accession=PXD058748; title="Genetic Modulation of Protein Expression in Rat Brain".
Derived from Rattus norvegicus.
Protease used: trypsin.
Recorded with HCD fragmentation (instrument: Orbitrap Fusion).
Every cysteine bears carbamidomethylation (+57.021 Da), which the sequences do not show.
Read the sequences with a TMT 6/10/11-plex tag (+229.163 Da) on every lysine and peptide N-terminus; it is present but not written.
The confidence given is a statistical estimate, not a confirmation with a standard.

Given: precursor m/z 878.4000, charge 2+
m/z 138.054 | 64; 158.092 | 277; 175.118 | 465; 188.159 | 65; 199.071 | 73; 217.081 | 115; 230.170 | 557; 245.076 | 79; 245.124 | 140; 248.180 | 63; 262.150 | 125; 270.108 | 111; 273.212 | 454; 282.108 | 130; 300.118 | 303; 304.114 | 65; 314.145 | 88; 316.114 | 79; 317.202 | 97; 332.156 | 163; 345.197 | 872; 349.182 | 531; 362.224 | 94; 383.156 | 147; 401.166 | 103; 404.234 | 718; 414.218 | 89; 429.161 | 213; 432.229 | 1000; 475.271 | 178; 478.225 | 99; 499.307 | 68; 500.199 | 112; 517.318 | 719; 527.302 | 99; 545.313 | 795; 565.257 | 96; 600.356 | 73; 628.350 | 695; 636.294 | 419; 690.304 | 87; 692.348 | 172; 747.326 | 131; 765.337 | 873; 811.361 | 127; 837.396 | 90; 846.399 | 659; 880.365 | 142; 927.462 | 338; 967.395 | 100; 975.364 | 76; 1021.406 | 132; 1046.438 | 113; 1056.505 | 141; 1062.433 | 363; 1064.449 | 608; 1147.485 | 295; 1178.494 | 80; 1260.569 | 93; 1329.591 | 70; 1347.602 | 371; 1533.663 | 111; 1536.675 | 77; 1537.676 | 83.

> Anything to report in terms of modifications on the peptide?
Yes, the peptide has oxidation on M4.

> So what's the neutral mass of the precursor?
(m/z − 1.00728) × 2 = 1754.785 Da.

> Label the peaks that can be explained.
- y1+, 175.118
- y2+, 262.150
- y3+, 349.182
- y4+, 478.225
- y5+, 565.257
- y6+, 636.294
- y7+, 765.337
- y8+, 880.365
- y9+, 967.395
- y10+, 1064.449
- b1+, 345.197
- b2+, 432.229
- b3+, 545.313
- b4+, 692.348
- y1-NH3+, 158.092
- y2-NH3+, 245.124
- y3-NH3+, 332.156
- y7-H2O+, 747.326
- y10-H2O+, 1046.438
- y11-CH4SO+, 1147.485
- y13-CH4SO+, 1347.602
- b2-H2O+, 414.218
- b3-H2O+, 527.302
- b4-CH4SO+, 628.350
- b7-CH4SO+, 927.462
- b8-CH4SO+, 1056.505
- b10-H2O+, 1260.569
- a1+, 317.202
- a2+, 404.234
- a3+, 517.318
- precursor-CH4SO++, 846.399
- int. SE-H2O, 199.071
- int. SE, 217.081
- int. DE, 245.076
- int. PSD-H2O, 282.108
- int. PSD, 300.118
- int. SES, 304.114
- int. DEA, 316.114
- int. PSDE, 429.161
- int. PSDEA, 500.199
- whole tag, 230.170

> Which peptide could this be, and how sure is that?
- DSLM(ox)PSDEASESSR: high